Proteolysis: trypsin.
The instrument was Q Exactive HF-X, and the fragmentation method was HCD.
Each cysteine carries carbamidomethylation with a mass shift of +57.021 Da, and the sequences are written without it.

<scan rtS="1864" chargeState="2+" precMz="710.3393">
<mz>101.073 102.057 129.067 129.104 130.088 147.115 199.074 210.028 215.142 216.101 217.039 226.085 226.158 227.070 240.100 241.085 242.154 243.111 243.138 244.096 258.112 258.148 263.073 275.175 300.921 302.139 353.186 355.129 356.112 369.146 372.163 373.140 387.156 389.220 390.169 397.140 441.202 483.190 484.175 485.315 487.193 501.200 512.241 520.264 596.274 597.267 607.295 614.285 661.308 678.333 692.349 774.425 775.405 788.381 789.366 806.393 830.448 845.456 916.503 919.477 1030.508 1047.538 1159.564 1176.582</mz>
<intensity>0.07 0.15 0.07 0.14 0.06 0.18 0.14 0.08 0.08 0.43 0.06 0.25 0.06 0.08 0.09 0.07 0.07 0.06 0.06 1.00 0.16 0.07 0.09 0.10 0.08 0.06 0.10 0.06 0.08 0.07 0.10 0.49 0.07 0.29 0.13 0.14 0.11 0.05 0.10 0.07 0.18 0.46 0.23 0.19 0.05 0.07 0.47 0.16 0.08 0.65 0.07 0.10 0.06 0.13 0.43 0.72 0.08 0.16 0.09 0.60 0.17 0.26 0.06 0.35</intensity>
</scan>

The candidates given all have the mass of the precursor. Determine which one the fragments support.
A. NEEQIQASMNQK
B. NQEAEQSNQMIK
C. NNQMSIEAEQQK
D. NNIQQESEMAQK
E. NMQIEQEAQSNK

A, which is NEEQIQASMNQK. Number of matched b and y ions: 14 for A, 2 for B, 2 for C, 2 for D and 1 for E.

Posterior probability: 99%
Annotated peaks: y1 = 147.12, y2 = 275.18, y3 = 389.22, y4 = 520.26, y5 = 607.30, y6 = 678.33, y7 = 806.39, y8 = 919.48, y9 = 1047.54, y10 = 1176.58, b2 = 244.10, b3 = 373.14, b4 = 501.20, b5 = 614.29, y1-H2O = 129.10, y1-NH3 = 130.09, y2-NH3 = 258.15, y6-NH3 = 661.31, y7-H2O = 788.38, y7-NH3 = 789.37, y9-NH3 = 1030.51, y10-NH3 = 1159.56, b2-H2O = 226.09, b2-NH3 = 227.07, b3-H2O = 355.13, b3-NH3 = 356.11, b4-H2O = 483.19, b4-NH3 = 484.18, b5-H2O = 596.27, a2 = 216.10, internal EQ-H2O = 240.10, internal QI = 242.15, internal NQ = 243.11, internal EQ = 258.11, internal EEQ-H2O = 369.15, internal EEQ = 387.16, Q immonium = 101.07, E immonium = 102.06